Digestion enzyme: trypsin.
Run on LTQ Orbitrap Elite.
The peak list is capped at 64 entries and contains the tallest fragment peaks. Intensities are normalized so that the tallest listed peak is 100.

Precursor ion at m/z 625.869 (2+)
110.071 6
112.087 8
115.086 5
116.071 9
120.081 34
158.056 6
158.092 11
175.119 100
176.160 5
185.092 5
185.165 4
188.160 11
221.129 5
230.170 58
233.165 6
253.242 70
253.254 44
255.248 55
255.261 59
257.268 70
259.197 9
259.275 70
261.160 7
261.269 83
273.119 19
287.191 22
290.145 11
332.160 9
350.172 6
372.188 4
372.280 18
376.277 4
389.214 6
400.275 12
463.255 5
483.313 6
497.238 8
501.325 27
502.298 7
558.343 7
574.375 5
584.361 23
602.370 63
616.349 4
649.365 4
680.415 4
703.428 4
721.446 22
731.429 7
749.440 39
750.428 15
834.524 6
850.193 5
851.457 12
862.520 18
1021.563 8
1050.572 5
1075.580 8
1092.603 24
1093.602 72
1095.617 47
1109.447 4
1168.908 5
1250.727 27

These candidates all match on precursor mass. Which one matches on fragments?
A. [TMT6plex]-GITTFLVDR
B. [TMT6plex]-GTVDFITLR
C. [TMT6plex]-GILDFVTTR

A fits best.

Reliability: confident
Fragment ions: 175.12 = y1 | 290.15 = y2 | 389.21 = y3 | 502.30 = y4 | 649.37 = y5 | 851.46 = y7 | 287.19 = b1 | 400.28 = b2 | 501.33 = b3 | 602.37 = b4 | 749.44 = b5 | 862.52 = b6 | 158.09 = y1-NH3 | 273.12 = y2-NH3 | 372.19 = y3-NH3 | 483.31 = b3-H2O | 584.36 = b4-H2O | 731.43 = b5-H2O | 259.20 = a1 | 372.28 = a2 | 574.38 = a4 | 721.45 = a5 | 834.52 = a6 | 1250.73 = p | 332.16 = int(TTF-H2O) | 350.17 = int(TTF) | 463.26 = int(ITTF) | 112.09 = imm R-NH3 | 120.08 = imm F | 230.17 = cleaved tag